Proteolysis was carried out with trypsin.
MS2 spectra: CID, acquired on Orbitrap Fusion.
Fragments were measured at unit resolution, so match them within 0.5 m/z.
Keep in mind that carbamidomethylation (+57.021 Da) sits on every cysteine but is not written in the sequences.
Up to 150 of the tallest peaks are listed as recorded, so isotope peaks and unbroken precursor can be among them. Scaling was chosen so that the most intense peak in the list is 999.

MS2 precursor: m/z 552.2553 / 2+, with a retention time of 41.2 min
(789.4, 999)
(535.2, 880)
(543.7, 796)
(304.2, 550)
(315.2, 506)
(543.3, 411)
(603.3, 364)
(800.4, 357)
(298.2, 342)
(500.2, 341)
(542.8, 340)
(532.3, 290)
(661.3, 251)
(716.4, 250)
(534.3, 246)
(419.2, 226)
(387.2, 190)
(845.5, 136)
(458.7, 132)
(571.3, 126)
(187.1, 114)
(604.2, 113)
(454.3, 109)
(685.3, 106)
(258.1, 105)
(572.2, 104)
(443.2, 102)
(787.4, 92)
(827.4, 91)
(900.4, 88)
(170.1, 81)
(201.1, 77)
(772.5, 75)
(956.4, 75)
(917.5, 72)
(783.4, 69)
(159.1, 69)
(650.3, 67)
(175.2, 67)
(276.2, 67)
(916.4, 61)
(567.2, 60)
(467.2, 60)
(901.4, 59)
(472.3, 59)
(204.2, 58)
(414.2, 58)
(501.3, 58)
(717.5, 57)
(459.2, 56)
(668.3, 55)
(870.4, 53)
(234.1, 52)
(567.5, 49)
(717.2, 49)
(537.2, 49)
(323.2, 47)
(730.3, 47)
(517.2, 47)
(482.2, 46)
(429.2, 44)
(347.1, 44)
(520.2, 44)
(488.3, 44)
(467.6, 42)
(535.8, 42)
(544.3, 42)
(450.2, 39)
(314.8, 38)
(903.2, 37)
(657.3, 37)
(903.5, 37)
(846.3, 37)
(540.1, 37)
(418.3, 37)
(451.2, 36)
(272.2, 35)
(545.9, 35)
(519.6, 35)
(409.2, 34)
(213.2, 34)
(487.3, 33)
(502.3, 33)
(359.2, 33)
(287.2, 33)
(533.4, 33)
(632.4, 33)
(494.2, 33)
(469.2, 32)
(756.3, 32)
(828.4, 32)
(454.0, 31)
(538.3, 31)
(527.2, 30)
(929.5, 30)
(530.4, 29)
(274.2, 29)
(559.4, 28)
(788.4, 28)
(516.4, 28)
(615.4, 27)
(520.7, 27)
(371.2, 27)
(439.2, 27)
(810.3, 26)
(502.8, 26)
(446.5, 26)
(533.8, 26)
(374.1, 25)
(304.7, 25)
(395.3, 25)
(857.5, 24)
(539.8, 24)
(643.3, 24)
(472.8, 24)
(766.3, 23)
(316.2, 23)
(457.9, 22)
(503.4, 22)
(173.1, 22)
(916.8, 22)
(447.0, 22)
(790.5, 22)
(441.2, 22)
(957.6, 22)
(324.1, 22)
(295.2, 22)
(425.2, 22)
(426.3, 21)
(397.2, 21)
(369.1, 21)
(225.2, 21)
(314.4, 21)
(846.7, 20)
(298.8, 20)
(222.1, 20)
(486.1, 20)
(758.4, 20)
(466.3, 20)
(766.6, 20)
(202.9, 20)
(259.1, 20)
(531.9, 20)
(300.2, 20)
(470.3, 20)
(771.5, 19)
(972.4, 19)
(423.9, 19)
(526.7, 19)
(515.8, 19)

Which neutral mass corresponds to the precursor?
Multiplying (m/z − 1.00728) by 2 gives a neutral mass of 1102.496 Da.

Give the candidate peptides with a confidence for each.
{"WQQEIDER": "firm"}

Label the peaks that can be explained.
175.2 y(1), 298.2 b(2)-NH3, 304.2 y(2), 315.2 b(2), 419.2 y(3), 425.2 b(3)-H2O, 443.2 b(3), 532.3 y(4), 533.4 y(4) 13C, 543.7 precursor-H2O++, 643.3 y(5)-H2O, 661.3 y(5), 668.3 b(5)-NH3, 685.3 b(5), 789.4 y(6), 790.5 y(6) 13C, 800.4 b(6), 900.4 y(7)-NH3, 917.5 y(7), 929.5 b(7)

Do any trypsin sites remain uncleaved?
The peptide contains none.

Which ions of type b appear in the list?
b2, b3, b5, b6 and b7.

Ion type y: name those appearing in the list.
y1, y2, y3, y4, y5, y6 and y7.